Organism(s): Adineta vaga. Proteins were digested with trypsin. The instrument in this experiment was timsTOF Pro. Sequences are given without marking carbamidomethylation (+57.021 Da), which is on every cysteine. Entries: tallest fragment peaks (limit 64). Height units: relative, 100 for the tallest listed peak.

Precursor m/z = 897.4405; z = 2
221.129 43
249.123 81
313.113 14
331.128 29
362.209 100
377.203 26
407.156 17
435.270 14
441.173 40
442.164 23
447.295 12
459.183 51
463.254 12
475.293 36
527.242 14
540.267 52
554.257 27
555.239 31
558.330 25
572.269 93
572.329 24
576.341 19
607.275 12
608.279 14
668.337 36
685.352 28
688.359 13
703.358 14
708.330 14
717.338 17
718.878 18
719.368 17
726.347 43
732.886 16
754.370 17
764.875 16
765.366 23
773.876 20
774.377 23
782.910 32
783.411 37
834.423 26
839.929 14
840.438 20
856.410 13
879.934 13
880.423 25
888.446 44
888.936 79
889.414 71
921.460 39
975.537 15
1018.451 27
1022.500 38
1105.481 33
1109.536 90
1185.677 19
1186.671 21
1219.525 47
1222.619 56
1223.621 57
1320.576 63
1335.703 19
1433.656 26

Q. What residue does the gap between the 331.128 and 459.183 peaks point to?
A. The peaks are 128.055 apart, matching glutamine (Q) with residue mass 128.059.

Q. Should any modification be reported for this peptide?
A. The answer is no.

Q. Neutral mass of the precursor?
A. A neutral mass of 1792.866 Da follows from (m/z − 1.00728) × 2.

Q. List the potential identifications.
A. DNTQLLSTSFDHFIR
ID confidence: confident, 99%

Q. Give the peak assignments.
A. {"572.269": "b5", "1109.536": "y9", "888.936": "prec-NH3++", "1223.621": "y10 iso1", "1222.619": "y10", "459.183": "b4", "888.446": "prec-H2O++", "441.173": "b4-H2O", "921.460": "y7", "1022.500": "y8", "783.411": "y13++ iso1", "782.910": "y13++", "555.239": "b5-NH3", "331.128": "b3", "685.352": "b6", "554.257": "b5-H2O", "834.423": "y6", "572.329": "y4", "840.438": "y14++ iso1", "1335.703": "y11", "754.370": "b7-H2O", "839.929": "y14++", "435.270": "y3", "313.113": "b3-H2O", "856.410": "b8-NH3"}
Looks chimeric with: TFLLTNSEYWYTEK (2+, m/z 897.94): b2 249.123, b3 362.209, y3 377.203, b4 475.293, y4 540.267, b5 576.341, y5 726.347, y7 1018.451, y8 1105.481, y9 1219.525, y10 1320.576, y11 1433.656